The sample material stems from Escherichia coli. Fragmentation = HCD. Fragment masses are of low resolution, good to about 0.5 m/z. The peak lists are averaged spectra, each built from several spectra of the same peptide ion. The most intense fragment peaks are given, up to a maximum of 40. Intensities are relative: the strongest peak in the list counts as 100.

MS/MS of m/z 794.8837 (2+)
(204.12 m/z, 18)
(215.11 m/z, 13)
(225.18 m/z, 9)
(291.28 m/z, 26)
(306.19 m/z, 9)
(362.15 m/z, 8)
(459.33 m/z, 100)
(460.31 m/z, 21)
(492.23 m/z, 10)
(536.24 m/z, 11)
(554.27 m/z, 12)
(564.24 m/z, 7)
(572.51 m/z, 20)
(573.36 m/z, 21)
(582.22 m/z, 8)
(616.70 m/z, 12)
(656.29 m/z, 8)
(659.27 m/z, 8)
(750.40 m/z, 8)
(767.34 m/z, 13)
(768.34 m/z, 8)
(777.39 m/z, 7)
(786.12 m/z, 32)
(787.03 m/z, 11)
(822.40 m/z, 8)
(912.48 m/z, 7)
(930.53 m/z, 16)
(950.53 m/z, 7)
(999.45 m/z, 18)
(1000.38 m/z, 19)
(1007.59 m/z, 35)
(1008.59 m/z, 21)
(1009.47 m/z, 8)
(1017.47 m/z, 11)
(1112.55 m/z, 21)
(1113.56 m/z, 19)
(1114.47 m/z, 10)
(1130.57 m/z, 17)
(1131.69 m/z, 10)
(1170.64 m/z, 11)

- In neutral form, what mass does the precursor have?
  Multiplying (m/z − 1.00728) by 2 gives a neutral mass of 1587.753 Da.

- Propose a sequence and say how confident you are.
  ELDSHGQYSLPASGK
Certainty: very strong, 99%

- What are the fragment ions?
  204.12 (y2), 291.28 (y3), 362.15 (y4), 459.33 (y5), 572.51 (y6), 822.40 (y8), 950.53 (y9), 1007.59 (y10), 616.70 (y12 2+), 582.22 (b5), 767.34 (b7), 930.53 (b8), 1017.47 (b9), 1130.57 (b10), 225.18 (b2-H2O), 564.24 (b5-H2O), 750.40 (b7-NH3), 912.48 (b8-H2O), 999.45 (b9-H2O), 1000.38 (b9-NH3), 1112.55 (b10-H2O), 215.11 (a2), 554.27 (a5), 786.12 (parent-H2O 2+), 460.31 (y5 isotope), 768.34 (b7 isotope), 1008.59 (y10 isotope), 1131.69 (b10 isotope)

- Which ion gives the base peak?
  The ion y5 gives the peak at m/z 459.33; it corresponds to the last 5 residues (PASGK), charge 1+.

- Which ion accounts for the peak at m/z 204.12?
  For m/z 204.12, the assignment is y2: the last 2 residues (GK), charge 1+.